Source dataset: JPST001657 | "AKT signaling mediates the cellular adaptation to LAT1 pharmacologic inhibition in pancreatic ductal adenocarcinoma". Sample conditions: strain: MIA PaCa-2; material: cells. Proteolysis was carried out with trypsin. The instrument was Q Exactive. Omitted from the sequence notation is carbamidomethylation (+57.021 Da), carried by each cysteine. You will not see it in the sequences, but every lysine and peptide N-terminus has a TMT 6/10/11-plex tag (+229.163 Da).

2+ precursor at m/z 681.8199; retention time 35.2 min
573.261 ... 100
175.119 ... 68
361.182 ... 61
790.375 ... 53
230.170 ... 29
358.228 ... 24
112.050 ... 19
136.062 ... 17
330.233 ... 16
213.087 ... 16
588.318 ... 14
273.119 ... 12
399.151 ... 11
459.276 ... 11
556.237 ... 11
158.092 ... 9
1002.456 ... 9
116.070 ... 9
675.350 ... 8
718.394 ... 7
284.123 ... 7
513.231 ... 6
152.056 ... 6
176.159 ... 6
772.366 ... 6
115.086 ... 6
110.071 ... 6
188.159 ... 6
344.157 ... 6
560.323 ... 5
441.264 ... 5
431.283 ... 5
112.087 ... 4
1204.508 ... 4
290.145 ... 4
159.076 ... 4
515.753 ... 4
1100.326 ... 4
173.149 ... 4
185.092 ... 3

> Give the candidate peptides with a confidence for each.
QTESDPDADR
Conf.: 99%

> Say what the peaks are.
112.087 is Imm-R-NH3, 158.092 is y_1-NH3, 175.119 is y_1, 185.092 is int(DP-CO), 213.087 is int(DP), 230.170 is intact tag, 273.119 is y_2-NH3, 284.123 is int(PDA), 290.145 is y_2, 330.233 is a_1, 344.157 is y_3-NH3, 358.228 is b_1, 361.182 is y_3, 399.151 is int(DPDA), 431.283 is a_2, 441.264 is b_2-H2O, 459.276 is b_2, 556.237 is y_5-NH3, 560.323 is a_3, 573.261 is y_5, 588.318 is b_3, 675.350 is b_4, 772.366 is b_5-H2O, 790.375 is b_5, 1002.456 is b_7

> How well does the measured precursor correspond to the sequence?
From the calculated m/z, 681.8204, an error of -0.7 ppm follows.